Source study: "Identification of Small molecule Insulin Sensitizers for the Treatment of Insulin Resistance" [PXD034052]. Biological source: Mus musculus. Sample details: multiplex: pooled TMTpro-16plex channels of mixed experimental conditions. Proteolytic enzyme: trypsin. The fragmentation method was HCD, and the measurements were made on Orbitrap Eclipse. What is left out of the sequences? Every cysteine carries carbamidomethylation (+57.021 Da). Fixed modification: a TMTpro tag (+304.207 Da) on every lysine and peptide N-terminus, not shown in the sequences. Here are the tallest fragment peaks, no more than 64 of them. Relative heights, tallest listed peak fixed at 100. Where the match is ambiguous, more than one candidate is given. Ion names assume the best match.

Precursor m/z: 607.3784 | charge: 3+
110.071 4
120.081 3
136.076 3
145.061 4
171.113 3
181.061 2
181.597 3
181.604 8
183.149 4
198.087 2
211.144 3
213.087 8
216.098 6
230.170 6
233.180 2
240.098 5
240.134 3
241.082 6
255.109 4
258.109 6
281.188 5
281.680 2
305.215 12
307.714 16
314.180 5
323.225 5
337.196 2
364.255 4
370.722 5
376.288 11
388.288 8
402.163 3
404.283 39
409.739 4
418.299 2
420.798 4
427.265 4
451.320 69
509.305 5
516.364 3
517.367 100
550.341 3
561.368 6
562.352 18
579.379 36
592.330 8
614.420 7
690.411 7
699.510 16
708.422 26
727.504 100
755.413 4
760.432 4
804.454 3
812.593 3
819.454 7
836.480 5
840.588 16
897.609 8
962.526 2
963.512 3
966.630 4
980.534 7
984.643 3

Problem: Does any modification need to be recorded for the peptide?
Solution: No reportable modification.

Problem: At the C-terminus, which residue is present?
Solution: It is lysine (K).

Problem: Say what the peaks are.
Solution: y1 +K (451.320) | y2 +Q (579.379) | y3 +E (708.422) | y4 +Q (836.480) | y6 +GS (980.534) | b1 +V (404.283) | b2 +L (517.367) | b3 +P (614.420) | b4 +L (727.504) | b5 +I (840.588) | b6 +G (897.609) | b7 +S (984.643) | y2-H2O (561.368) | y2-NH3 (562.352) | y2-NH3²⁺ (281.680) | y3-H2O (690.411) | y4-NH3 (819.454) | y4-H2O²⁺ (409.739) | y6-H2O (962.526) | y6-NH3 (963.512) | b7-H2O (966.630) | a1 (376.288) | a4 (699.510) | a5 (812.593) | int(GS) (145.061) | int(IG) (171.113) | int(LP-CO) (183.149) | int(SQ-H2O) (198.087) | int(LP) (211.144) | int(SQ) (216.098) | int(QE-H2O) (240.098) | int(QE) (258.109) | int(GSQE) (402.163) | tag ion (305.215)

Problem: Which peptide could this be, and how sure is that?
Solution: VLPLIGSQEQK (prob. 0.99)

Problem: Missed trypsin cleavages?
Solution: No missed cleavages.

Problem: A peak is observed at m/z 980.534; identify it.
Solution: The peak at m/z 980.534 is the ion y6, which here means the last 6 residues (GSQEQK), charge 1+.

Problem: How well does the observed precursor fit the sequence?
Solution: Calculation gives m/z 607.3761, hence an error of +3.8 ppm.